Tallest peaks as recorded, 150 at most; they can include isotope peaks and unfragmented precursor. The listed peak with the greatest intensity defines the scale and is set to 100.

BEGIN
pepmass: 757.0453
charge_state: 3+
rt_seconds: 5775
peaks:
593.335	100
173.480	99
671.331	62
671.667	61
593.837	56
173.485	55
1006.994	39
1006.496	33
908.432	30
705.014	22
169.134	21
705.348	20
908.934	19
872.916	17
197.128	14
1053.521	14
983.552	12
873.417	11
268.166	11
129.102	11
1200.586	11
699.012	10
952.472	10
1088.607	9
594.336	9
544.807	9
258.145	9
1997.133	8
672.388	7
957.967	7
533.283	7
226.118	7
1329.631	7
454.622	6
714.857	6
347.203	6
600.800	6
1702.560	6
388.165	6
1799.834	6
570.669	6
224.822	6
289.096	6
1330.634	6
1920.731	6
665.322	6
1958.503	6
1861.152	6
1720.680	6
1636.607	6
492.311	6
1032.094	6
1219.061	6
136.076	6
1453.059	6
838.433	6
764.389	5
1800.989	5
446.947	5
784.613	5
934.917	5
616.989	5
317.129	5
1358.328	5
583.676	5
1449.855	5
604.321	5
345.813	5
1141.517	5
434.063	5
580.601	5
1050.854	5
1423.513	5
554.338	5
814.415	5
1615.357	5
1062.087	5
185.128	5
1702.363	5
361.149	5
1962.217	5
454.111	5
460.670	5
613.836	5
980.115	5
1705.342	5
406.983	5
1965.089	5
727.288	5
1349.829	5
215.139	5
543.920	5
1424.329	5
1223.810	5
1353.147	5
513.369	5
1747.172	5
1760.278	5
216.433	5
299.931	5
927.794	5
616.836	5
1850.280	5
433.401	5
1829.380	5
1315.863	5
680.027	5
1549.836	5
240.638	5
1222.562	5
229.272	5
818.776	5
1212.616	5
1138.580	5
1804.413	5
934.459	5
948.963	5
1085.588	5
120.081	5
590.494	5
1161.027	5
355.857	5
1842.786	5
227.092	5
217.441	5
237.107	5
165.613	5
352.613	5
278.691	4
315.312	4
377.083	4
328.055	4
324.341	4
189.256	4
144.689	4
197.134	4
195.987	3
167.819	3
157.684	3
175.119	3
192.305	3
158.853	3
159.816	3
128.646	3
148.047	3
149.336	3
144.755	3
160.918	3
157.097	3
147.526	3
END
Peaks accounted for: 671.331 y19+++, 671.667 y19+++ isotope, 1006.994 y19++ isotope, 1006.496 y19++, 908.432 y17++, 705.014 y20+++, 705.348 y20+++ isotope, 908.934 y17++ isotope, 872.916 y16++, 1053.521 y10+, 873.417 y16++ isotope, 129.102 a2+, 1200.586 y11+, 952.472 y9+, 258.145 b3+, 957.967 y18++, 533.283 y4+, 1329.631 y12+, 714.857 y13++, 347.203 y3+, 600.800 y11++, 1330.634 y12+ isotope, 665.322 y12++, 838.433 y7+, 764.389 y14++, 604.321 y5+, 934.459 y9-H2O+, 948.963 y18-H2O++, 120.081 imm. F, 175.119 y1+, 157.097 b2+
Rank 1: GVTPVAGC(+57.02)VVEFTGGPHAWATR - almost certain, 99%
Formula: C101H153N29O29S; Calculated monoisotopic mass: 2268.1110 Da; Explained intensity: 33%; Cleavages seen: 16 of 21

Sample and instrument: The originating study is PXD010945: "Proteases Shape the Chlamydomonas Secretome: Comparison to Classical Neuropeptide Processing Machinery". The biological source of the sample is Chlamydomonas reinhardtii. Experimental condition: material: soluble secretome of mating gametes; extract: SDS-PAGE gel slice, tryptic digest. Protein cleavage by trypsin. Recorded with HCD fragmentation (instrument: Orbitrap Fusion).